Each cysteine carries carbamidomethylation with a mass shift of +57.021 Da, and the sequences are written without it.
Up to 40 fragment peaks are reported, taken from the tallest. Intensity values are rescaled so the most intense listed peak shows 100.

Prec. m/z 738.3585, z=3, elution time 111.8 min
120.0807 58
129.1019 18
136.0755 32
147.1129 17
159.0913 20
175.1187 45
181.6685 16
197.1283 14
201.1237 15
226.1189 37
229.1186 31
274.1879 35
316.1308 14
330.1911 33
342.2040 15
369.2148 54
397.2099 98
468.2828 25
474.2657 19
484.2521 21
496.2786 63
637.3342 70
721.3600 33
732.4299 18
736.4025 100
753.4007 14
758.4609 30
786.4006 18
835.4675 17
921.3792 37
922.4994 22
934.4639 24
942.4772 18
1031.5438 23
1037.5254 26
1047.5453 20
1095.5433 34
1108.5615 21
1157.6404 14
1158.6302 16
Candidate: VAFECAQDLAADSVVYAEVR (prob. 99%)
Mods: only the fixed ones
Elemental formula: C96H149N25O33S
Explained intensity: 39%
Cleavages seen: 10 of 19
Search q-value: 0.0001
Protein match: Adenosine deaminase (add, P63907)
Species: Mycobacterium tuberculosis
Neutral mass: 2212.054 Da
Explained peaks: 175.1187 y1, 274.1879 y2, 474.2657 y4, 637.3342 y5, 736.4025 y6, 835.4675 y7, 922.4994 y8, 1037.5254 y9, 1108.5615 y10, 921.3792 b8, 120.0807 immonium F, 136.0755 immonium Y

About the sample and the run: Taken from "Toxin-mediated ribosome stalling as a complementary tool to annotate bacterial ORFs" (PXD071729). The sample originates from Mycobacterium tuberculosis H37Rv. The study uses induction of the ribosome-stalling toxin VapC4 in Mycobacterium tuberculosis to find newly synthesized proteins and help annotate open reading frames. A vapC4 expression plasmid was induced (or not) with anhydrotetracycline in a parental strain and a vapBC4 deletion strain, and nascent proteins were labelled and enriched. Proteins were cut into peptides with trypsin. Spectra from Orbitrap Eclipse.